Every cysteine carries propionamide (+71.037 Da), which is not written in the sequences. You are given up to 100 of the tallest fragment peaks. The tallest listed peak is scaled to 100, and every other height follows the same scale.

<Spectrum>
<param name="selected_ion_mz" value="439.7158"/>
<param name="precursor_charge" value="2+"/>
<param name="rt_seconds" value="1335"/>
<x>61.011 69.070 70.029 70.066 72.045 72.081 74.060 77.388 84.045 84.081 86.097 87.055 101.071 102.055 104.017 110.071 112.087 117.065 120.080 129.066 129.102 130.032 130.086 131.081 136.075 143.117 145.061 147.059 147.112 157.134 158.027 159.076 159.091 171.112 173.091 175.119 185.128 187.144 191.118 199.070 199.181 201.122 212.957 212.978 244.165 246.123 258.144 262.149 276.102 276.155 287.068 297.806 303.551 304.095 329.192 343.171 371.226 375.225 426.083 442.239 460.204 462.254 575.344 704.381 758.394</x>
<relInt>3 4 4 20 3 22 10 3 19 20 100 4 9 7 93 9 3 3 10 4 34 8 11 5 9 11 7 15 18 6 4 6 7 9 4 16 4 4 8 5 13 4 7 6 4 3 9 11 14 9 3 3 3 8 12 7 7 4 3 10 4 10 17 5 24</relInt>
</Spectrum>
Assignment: CELSVEK (confidence 0.99)
PTMs: only the fixed ones
Theoretical neutral mass: 877.4215 Da
Explained intensity: 43%
Cleavages seen: 6 of 6
Neutral mass: 877.417 Da
Order taken from the database: none
Peak labels: imm(L/I) 86.097 | y1-18 129.102 | imm(V) 72.081 | imm(K-17) 84.081 | imm(E-18) 84.045 | y1 147.112 | y5 575.344 | a1 147.059 | a2 276.102 | y1-17 130.086 | y4 462.254 | y2-18 258.144 | y2 276.155 | b2 304.095 | imm(E) 102.055 | y6 704.381 | y3 375.225

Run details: Origin (species): Bos taurus. Recorded for this sample: strain: German Holstein; material: kidney cortex and medulla; medium: total mixed ration, 15% crude protein. Cleaved with trypsin. Acquisition was done on Q Exactive HF.